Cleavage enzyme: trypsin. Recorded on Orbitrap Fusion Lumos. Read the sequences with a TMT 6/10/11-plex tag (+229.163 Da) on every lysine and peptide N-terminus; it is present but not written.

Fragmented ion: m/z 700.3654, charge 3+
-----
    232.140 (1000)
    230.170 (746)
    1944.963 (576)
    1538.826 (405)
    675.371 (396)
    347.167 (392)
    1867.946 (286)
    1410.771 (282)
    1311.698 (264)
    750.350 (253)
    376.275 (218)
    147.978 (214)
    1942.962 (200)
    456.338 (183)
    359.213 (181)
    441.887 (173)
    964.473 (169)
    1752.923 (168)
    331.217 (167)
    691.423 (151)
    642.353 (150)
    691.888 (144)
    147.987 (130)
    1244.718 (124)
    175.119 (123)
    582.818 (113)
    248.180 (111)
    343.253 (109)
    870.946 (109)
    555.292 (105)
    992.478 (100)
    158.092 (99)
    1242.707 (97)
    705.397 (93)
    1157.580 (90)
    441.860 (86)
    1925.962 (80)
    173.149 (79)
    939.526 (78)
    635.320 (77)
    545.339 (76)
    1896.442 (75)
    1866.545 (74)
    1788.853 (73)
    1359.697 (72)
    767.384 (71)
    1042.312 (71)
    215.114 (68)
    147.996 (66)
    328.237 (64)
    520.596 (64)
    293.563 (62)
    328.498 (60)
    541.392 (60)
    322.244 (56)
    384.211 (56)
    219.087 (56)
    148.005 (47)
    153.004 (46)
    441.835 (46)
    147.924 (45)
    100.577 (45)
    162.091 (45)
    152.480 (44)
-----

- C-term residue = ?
  Arginine (R).

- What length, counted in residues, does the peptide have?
  14 residues.

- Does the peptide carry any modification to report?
  No, none.

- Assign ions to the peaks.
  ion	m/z
y1	175.119
y2	232.140
y3	347.167
y9	992.478
y10++	675.371
y13++	870.946
b1	359.213
b3	635.320
b4	750.350
b6++	582.818
b7	1311.698
b8	1410.771
b9	1538.826
b11	1752.923
b12	1867.946
y1-NH3	158.092
y2-NH3	215.114
a1	331.217
whole tag	230.170

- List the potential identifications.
  EFEDKGFVQVDDGR, probability 0.99

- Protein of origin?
  Arginine--tRNA ligase, cytoplasmic (RARS1, A0A8C0Q2E6), residues 348 to 361.